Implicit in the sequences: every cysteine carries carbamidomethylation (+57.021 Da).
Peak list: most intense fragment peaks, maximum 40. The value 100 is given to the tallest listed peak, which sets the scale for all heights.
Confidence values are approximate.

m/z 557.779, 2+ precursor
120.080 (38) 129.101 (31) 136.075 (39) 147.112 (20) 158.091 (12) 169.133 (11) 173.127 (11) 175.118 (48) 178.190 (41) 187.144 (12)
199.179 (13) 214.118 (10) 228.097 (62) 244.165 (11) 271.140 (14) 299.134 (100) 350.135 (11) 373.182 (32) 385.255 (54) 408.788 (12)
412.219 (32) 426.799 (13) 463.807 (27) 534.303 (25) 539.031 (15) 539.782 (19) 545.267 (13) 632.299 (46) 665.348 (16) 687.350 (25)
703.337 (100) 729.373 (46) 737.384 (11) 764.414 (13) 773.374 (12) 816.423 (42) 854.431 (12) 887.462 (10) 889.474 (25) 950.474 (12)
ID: YGEVMPVYR via the M+1 peak
Confidence: moderate
Precursor neutral mass: 1113.543 Da (M+1 peak)
Assigned peaks:
136.08,imm(Y)
158.09,y1-NH3
175.12,y1
350.14,b3
534.30,y4
665.35,y5
764.41,y6
950.47,y8

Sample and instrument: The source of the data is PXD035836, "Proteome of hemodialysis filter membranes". The sample originates from Homo sapiens. Experimental condition: material: hemodialysis membrane eluate; clinical group: end stage renal disease; treatment: hemodialysis; extract: chaotropic buffer elution; method: Orbitrap Fusion Lumos. Cleavage enzyme: trypsin. The spectra were recorded with HCD fragmentation.